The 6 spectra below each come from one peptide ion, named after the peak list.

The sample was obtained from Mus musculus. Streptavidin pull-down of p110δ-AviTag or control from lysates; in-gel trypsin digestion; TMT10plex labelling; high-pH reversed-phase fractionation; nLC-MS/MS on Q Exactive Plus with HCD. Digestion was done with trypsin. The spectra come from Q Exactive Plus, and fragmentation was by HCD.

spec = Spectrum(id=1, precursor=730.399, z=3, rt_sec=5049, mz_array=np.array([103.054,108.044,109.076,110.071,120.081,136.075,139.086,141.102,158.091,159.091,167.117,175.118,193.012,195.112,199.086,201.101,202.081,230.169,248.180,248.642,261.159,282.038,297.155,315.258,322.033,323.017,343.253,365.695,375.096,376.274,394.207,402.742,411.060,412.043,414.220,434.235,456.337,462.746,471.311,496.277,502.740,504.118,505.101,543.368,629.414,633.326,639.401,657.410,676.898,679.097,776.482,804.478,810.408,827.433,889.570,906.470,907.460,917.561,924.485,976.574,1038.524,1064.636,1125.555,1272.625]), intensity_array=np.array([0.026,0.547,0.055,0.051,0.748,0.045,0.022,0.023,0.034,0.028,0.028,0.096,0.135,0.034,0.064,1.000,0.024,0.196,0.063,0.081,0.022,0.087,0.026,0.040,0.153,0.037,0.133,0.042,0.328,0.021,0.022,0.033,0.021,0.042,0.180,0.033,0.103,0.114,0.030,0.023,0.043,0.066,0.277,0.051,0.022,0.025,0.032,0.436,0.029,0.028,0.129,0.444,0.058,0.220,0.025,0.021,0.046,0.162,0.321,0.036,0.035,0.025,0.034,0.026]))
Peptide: [TMT6plex]-LISNFLFSNPPPAQTSAR
Est. probability: 0.99
Theoretical neutral mass: 2188.1843 Da
Marked peaks:
mz,ion
175.118,y1
434.235,y4
633.326,y6
365.695,y7^2
827.433,y8
414.220,y8^2
924.485,y9
462.746,y9^2
1038.524,y10
1125.555,y11
1272.625,y12
343.253,b1
456.337,b2
543.368,b3
657.410,b4
804.478,b5
917.561,b6
1064.636,b7
158.091,y1-NH3
810.408,y8-NH3
906.470,y9-H2O
907.460,y9-NH3
639.401,b4-H2O
315.258,a1
629.414,a4
776.482,a5
889.570,a6
167.117,int(PP-CO)
195.112,int(PP)
202.081,int(SN)
261.159,int(FL)
297.155,int(PAQ)
394.207,int(PPAQ)
120.081,Imm-F
230.169,cleaved tag

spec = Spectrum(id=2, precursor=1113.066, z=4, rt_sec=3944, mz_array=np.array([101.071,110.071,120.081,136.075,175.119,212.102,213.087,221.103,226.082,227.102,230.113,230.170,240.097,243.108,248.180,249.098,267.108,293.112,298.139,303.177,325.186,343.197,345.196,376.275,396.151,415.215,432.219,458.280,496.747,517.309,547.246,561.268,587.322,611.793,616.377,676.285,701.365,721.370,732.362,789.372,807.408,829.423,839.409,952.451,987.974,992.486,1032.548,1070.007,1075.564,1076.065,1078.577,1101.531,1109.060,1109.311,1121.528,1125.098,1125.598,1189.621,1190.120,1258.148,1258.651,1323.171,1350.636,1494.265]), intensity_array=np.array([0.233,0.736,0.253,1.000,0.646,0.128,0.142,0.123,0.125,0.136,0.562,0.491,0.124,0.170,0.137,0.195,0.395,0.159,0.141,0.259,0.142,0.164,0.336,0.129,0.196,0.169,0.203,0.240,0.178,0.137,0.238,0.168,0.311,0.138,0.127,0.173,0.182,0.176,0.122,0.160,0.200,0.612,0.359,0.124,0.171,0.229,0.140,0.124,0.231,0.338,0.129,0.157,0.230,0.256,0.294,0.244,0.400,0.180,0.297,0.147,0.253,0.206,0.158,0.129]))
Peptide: [TMT6plex]-DIENQYETQITQIEHEVSSSGQEVQSSAK[TMT6plex]EVTQLR
Est. probability: 0.90
Theoretical neutral mass: 4448.2349 Da
Marked peaks:
mz,ion
175.119,y1
517.309,y4
616.377,y5
1075.564,y18^2
1125.098,y19^2
1189.621,y20^2
1258.148,y21^2
345.196,b1
458.280,b2
587.322,b3
701.365,b4
829.423,b5
992.486,b6
1121.528,b7
1350.636,b9
325.186,int(TQI-H2O)
343.197,int(TQI)
396.151,int(EHE)
101.071,Imm-Q
110.071,Imm-H
136.075,Imm-Y
230.170,cleaved tag
1076.065,y18^2 13C
1125.598,y19^2 13C
1190.120,y20^2 13C
1258.651,y21^2 13C

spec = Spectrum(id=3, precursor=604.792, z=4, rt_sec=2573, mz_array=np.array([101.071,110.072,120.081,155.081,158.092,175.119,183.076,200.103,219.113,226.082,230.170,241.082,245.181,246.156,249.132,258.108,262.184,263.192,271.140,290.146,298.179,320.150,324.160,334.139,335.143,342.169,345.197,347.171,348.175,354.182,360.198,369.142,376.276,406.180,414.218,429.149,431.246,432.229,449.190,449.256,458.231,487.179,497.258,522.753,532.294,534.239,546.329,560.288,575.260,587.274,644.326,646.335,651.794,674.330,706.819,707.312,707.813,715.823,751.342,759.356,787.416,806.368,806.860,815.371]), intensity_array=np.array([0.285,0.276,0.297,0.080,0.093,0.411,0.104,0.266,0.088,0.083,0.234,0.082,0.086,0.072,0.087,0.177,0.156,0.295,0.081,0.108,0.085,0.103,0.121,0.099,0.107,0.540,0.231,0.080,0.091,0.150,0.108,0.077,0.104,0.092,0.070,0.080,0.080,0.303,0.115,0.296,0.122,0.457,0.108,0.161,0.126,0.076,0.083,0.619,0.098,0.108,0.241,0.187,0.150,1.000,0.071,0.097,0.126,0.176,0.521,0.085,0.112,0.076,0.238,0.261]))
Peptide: [TMT6plex]-DSQNLQAQEEERDFHNAR
Est. probability: 0.99
Theoretical neutral mass: 2415.1366 Da
Marked peaks:
mz,ion
175.119,y1
246.156,y2
360.198,y3
497.258,y4
249.132,y4^2
644.326,y5
759.356,y6
458.231,y7^2
522.753,y8^2
587.274,y9^2
651.794,y10^2
715.823,y11^2
751.342,y12^2
815.371,y13^2
345.197,b1
432.229,b2
560.288,b3
674.330,b4
787.416,b5
158.092,y1-NH3
706.819,y11-H2O^2
707.312,y11-NH3^2
806.368,y13-H2O^2
806.860,y13-NH3^2
414.218,b2-H2O
532.294,a3
646.335,a4
200.103,int(QA)
258.108,int(QE)
101.071,Imm-Q
110.072,Imm-H
120.081,Imm-F
230.170,cleaved tag
707.813,y11-NH3^2 13C

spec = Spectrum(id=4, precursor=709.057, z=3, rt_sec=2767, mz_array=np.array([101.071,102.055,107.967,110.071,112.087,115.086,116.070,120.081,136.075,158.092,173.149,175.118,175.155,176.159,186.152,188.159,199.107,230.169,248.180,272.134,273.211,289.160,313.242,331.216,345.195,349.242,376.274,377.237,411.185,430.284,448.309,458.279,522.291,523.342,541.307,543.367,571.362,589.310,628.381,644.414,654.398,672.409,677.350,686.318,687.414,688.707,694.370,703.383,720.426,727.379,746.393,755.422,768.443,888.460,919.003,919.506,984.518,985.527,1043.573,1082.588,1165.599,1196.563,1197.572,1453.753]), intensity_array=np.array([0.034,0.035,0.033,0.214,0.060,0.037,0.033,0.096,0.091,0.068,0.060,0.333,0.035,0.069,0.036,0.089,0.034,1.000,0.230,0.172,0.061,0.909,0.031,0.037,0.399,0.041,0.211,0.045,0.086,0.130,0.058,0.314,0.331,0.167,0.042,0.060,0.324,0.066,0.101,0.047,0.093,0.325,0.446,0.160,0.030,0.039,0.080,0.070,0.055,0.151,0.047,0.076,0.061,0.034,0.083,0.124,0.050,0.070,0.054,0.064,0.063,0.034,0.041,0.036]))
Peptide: [TMT6plex]-DLLTPPTDK[TMT6plex]PGQDNR
Est. probability: 0.99
Theoretical neutral mass: 2124.1581 Da
Marked peaks:
mz,ion
175.118,y1
289.160,y2
686.318,y6
1043.573,y7
522.291,y7^2
1453.753,y11
727.379,y11^2
345.195,b1
458.279,b2
571.362,b3
672.409,b4
1082.588,b8
720.426,b9^2
919.003,b13^2
158.092,y1-NH3
272.134,y2-NH3
654.398,b4-H2O
430.284,a2
543.367,a3
644.414,a4
703.383,parent-NH3^3
199.107,int(TP)
411.185,int(PPTD)
768.443,int(PPTDK[TMT6plex])
101.071,Imm-Q
112.087,Imm-R-NH3
230.169,cleaved tag
919.506,b13^2 13C

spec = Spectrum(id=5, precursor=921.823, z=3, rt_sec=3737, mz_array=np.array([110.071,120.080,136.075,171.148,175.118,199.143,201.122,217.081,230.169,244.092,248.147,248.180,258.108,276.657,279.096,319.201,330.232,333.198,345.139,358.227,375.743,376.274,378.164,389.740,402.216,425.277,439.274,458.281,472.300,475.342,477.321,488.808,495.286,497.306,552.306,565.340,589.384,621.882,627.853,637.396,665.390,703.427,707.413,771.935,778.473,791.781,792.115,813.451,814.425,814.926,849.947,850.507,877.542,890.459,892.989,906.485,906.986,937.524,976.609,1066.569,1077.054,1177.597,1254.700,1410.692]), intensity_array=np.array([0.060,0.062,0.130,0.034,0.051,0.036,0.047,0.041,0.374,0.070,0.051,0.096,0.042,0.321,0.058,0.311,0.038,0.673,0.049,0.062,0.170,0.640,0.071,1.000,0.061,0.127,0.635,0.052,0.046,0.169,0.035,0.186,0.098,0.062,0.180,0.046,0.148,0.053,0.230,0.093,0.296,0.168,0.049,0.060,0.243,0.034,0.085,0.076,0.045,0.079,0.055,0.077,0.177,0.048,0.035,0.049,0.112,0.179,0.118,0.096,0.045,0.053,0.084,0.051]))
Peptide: [TMT6plex]-GAHGIIVVYDVTDQESFNNVK[TMT6plex]
Est. probability: 0.99
Theoretical neutral mass: 2762.4645 Da
Marked peaks:
mz,ion
376.274,y1
475.342,y2
589.384,y3
703.427,y4
937.524,y6
1066.569,y7
1410.692,y10
358.227,b2
495.286,b3
248.147,b3^2
552.306,b4
276.657,b4^2
665.390,b5
333.198,b5^2
778.473,b6
389.740,b6^2
877.542,b7
439.274,b7^2
976.609,b8
488.808,b8^2
1254.700,b10
627.853,b10^2
1177.597,y8-NH3
330.232,a2
637.396,a5
171.148,int(VV-CO)
199.143,int(VV)
201.122,int(VT)
217.081,int(TD)
244.092,int(DQ)
258.108,int(QE)
279.096,int(YD)
345.139,int(TDQ)
378.164,int(VYD)
110.071,Imm-H
120.080,Imm-F
136.075,Imm-Y
230.169,cleaved tag

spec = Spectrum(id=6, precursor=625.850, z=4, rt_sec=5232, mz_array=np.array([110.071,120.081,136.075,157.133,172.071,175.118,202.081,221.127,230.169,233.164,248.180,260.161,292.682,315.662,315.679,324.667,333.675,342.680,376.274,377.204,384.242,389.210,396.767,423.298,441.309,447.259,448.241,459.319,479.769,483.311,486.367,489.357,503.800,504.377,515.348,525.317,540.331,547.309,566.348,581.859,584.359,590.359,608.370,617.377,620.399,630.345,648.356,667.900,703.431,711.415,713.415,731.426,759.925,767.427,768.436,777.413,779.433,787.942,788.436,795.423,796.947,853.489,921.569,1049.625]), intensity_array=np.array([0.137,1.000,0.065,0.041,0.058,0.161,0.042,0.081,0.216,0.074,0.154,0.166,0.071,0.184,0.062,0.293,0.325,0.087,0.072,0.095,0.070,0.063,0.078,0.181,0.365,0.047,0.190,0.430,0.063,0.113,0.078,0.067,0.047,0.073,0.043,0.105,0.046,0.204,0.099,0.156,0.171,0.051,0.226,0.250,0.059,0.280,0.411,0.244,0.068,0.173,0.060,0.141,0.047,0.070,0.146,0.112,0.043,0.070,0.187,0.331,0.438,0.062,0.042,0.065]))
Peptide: [TMT6plex]-M[Oxidation]AVTFIGNSTAIQELFK[TMT6plex]R
Est. probability: 0.99
Theoretical neutral mass: 2499.3925 Da
Marked peaks:
mz,ion
175.118,y1
396.767,y4^2
921.569,y5
1049.625,y6
525.317,y6^2
581.859,y7^2
617.377,y8^2
667.900,y9^2
711.415,y10^2
768.436,y11^2
796.947,y12^2
853.489,y13^2
377.204,b1
448.241,b2
547.309,b3
648.356,b4
795.423,b5
515.348,y2-NH3
608.370,y8-H2O^2
759.925,y11-NH3^2
787.942,y12-H2O^2
788.436,y12-NH3^2
384.242,b2-CH4SO
483.311,b3-CH4SO
584.359,b4-CH4SO
630.345,b4-H2O
731.426,b5-CH4SO
777.413,b5-H2O
767.427,a5
172.071,int(GN)
202.081,int(NS)
120.081,Imm-F
230.169,cleaved tag